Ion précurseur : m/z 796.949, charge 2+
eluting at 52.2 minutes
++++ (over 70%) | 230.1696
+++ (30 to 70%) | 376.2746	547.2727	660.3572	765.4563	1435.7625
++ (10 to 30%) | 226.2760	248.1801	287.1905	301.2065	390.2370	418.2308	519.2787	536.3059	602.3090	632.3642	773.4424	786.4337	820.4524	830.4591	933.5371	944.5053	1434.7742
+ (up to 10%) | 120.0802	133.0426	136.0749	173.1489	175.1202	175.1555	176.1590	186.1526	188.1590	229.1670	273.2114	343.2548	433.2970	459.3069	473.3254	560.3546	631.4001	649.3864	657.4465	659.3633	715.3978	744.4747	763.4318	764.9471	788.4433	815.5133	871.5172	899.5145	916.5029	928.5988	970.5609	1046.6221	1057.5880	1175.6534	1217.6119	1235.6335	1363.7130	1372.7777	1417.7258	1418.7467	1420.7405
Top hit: (+229.16)-GMEILGNLC(+57.02)K(+229.16)
Estimated probability: 0.99
Runners-up: n/a
Formula: C63[13C]8H123N15[15N]2O19S2; Calculated mass: 1591.8832 Da; Intensity explained: 60%; Backbone bonds with an ion: 9 of 9; Organism: Homo sapiens
Ion assignments: 376.27 = y1, 536.31 = y2, 649.39 = y3, 763.43 = y4, 820.45 = y5, 933.54 = y6, 1046.62 = y7, 1175.65 = y8, 287.19 = b1, 418.23 = b2, 547.27 = b3, 660.36 = b4, 773.44 = b5, 830.46 = b6, 944.51 = b7, 1057.59 = b8, 1217.61 = b9, 632.36 = y3-NH3, 916.50 = y6-NH3, 390.24 = a2, 519.28 = a3, 133.04 = imm(C(cam)), 230.17 = intact tag

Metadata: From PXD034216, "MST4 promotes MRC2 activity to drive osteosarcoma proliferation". The biological material was derived from Homo sapiens. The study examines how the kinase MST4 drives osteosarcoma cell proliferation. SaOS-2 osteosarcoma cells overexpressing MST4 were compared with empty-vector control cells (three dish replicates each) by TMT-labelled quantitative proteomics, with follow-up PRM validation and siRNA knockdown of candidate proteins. Sample details: strain: SaOS-2; material: osteosarcoma cells; tmt mix: MST4 overexpression and empty vector control, three replicates each. Cleavage enzyme: trypsin. Spectra were recorded on Orbitrap Fusion using HCD fragmentation.